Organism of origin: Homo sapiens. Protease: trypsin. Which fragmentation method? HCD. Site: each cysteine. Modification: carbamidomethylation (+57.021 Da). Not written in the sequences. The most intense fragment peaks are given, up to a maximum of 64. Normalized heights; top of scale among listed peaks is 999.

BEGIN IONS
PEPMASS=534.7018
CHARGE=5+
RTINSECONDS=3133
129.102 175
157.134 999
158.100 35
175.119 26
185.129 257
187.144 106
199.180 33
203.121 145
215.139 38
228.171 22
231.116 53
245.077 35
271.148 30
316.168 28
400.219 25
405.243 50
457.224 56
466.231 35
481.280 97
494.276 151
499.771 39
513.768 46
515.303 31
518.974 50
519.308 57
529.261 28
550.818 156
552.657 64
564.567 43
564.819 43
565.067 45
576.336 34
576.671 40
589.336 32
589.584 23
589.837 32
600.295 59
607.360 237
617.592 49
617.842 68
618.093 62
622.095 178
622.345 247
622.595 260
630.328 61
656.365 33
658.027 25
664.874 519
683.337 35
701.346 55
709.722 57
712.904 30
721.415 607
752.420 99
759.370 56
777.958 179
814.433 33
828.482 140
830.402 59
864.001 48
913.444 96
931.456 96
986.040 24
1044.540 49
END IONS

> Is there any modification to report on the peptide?
No, none.

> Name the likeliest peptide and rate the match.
{"AIMVKGVDEATIIDILTKRNNAQR": "very high"}

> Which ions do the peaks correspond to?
{"157.13": "a2+", "175.12": "y1+", "185.13": "b2+", "187.14": "internal TI-CO", "203.12": "internal MV-CO", "215.14": "internal TI", "228.17": "internal VK", "231.12": "internal MV", "245.08": "internal DE", "316.17": "b3+", "400.22": "internal KGVD", "405.24": "y10+++", "481.28": "y12+++", "494.28": "y8++", "518.97": "y13+++", "519.31": "y13+++ M+1", "550.82": "y9++", "552.66": "y14+++", "576.34": "y15+++", "576.67": "y15+++ M+1", "607.36": "y10++", "656.37": "y11-NH3++", "664.87": "y11++", "709.72": "y19+++", "712.90": "y12-NH3++", "721.42": "y12++", "752.42": "y20+++", "777.96": "y13++", "828.48": "y14++", "864.00": "y15++", "986.04": "y17++"}

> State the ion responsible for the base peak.
m/z 157.134: a2+, the first 2 residues (AI), charge 1+, minus CO.

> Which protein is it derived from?
Annexin A1 (ANXA1, P04083), residues 54 to 77.

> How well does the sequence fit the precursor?
theoretical_mz=534.7012; error=+1.2 ppm.